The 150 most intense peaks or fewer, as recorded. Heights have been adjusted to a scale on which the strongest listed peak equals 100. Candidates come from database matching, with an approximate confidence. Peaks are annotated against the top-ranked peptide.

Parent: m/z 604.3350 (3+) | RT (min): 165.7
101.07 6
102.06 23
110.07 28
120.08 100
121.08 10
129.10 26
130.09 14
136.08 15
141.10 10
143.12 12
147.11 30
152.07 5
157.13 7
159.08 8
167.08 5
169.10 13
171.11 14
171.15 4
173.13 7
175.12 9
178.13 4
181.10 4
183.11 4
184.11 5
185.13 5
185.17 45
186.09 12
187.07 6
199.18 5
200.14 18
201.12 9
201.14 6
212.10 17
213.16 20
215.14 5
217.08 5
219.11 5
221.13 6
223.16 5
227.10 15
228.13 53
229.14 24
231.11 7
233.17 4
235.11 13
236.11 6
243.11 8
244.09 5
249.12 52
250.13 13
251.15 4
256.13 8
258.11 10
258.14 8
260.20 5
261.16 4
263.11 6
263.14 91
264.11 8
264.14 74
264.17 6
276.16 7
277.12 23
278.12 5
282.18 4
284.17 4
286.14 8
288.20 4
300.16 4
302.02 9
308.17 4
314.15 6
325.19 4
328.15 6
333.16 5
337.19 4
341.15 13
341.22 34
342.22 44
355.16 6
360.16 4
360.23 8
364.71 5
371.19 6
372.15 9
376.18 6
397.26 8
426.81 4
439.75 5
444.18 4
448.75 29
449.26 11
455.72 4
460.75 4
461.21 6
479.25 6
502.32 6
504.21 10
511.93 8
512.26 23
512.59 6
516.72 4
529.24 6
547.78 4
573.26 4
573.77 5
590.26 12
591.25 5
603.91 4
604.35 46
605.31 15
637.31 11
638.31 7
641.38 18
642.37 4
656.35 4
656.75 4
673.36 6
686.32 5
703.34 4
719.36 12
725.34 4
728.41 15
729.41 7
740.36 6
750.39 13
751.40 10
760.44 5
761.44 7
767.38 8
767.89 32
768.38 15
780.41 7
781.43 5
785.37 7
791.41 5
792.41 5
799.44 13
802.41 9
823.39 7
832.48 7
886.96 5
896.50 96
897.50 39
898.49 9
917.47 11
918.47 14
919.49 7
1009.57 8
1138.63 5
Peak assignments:
101.07 Q immonium
102.06 E immonium
110.07 H immonium
120.08 F immonium
121.08 F immonium iso1
129.10 y1-H2O
130.09 y1-NH3
147.11 y1
185.17 a2
213.16 b2
256.13 int. PAS
260.20 y2
282.18 int. IPA
314.15 int. ANQ
333.16 int. FAN
342.22 b3-H2O
360.23 b3
364.71 y6++
371.19 int. QEI
372.15 int. NQE
397.26 y3
439.75 y8-H2O++
448.75 y8++
449.26 y8++ iso1
461.21 int. FANQ
637.31 int. PASPFH
641.38 y5
656.35 b6-NH3
673.36 b6
728.41 y6
729.41 y6 iso1
767.89 b14-NH3++
781.43 y7-H2O
785.37 b7-NH3
791.41 y14-NH3++
799.44 y7
802.41 b7
896.50 y8
897.50 y8 iso1
1138.63 y10
Sequence: VLFANQEIPASPFHIK 99%
Calculated mass: 1809.9778 Da
Bond coverage: 11 of 15
Protein match: Filamin-C (FLNC, Q14315)
Protein's organism: Homo sapiens
Measured neutral mass: 1809.983 Da
Termini: one end was not made by the enzyme
Order not shown by the fragments: V1-L2, A4-Q6, P12-F13

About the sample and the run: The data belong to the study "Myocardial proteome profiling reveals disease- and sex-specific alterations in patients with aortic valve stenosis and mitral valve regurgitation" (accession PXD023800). The material is from Homo sapiens. Conditions of this sample: run type: pooled QC; method: Q Exactive HF-X, label-free data-dependent acquisition, unfractionated. Proteolytic enzyme: trypsin. Peptide fragmentation: HCD.